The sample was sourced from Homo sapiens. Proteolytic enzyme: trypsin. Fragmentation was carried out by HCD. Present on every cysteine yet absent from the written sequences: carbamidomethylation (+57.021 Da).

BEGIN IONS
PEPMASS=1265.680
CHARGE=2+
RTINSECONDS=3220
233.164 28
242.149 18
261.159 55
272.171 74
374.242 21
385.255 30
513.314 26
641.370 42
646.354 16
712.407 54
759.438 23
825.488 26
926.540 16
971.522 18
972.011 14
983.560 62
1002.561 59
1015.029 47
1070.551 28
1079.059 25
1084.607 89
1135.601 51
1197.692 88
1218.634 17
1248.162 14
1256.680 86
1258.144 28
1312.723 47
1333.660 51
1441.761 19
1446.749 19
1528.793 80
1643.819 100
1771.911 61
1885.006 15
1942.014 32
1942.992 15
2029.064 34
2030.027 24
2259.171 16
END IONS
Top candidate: FLLQSGLKDSEDITGTLAQQLPR
Confidence: 0.99
Share of listed intensity explained: 94%
Backbone bonds with an ion: 20 of 22
Protein's organism: Homo sapiens
Precursor neutral mass: 2529.345 Da
Fragment matches:
* 1643.82 = y15
* 1084.61 = y10
* 1197.69 = y11
* 1256.68 = parent-H2O²⁺
* 1528.79 = y14
* 272.17 = y2
* 983.56 = y9
* 1771.91 = y16
* 1002.56 = b9
* 261.16 = b2
* 712.41 = y6
* 1333.66 = b12
* 1135.60 = y21²⁺
* 1312.72 = y12
* 1015.03 = y19²⁺
* 641.37 = y5
* 2029.06 = y19
* 1942.01 = y18
* 385.26 = y3
* 233.16 = a2
* 1070.55 = y20-NH3²⁺
* 513.31 = y4
* 825.49 = y7
* 1079.06 = y20²⁺
* 759.44 = b7
* 374.24 = b3
* 1441.76 = y13
* 1446.75 = b13
* 242.15 = int. LQ
* 971.52 = y18²⁺
* 1218.63 = b11
* 646.35 = b6
* 2259.17 = b21
* 926.54 = y8
* 1885.01 = y17